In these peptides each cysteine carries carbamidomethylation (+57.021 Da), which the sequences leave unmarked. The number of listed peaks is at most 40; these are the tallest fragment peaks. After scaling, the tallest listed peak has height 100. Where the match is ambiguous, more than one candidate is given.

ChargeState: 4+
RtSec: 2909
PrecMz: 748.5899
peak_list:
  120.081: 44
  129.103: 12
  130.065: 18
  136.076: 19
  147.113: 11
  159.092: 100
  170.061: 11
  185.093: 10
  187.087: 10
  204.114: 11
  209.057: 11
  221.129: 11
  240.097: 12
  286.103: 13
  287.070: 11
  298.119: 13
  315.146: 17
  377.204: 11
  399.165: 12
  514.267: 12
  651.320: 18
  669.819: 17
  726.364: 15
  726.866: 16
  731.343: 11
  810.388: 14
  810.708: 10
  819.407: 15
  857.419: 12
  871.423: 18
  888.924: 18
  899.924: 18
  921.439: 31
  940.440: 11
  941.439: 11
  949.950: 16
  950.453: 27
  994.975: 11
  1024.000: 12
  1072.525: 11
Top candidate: ETWQQGN[Deamidated]TFTCSVLHEGLHNHHTEK
Assignment confidence: tentative, 40%
Next best: ETWQQ[Deamidated]GNTFTCSVLHEGLHNHHTEK, doubtful, 20%; ETWQ[Deamidated]QGNTFTCSVLHEGLHNHHTEK, doubtful, 20%; ETWQQGNTFTCSVLHEGLHNHHTEK via the M+1 peak, doubtful, 5%; something else, doubtful, 15%
Peak assignments (first sequence):
159.092	Imm-W
120.081	Imm-F
950.453	y16^2 isotope
651.320	y5
315.146	WQ internal
669.819	y11^2
726.866	y12^2 isotope
949.950	y16^2
819.407	y14^2
726.364	y12^2
129.103	y1-H2O
399.165	b3-H2O
514.267	y4
1072.525	y9
147.113	y1
941.439	y16-NH3^2
377.204	y3

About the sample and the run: The material is from Homo sapiens. Sample conditions: strain: A375; material: cell lysate; genotype: empty vector; extract: anti-Flag immunoprecipitation. The digestion used trypsin. Precursors were fragmented using HCD; instrument: LTQ Orbitrap.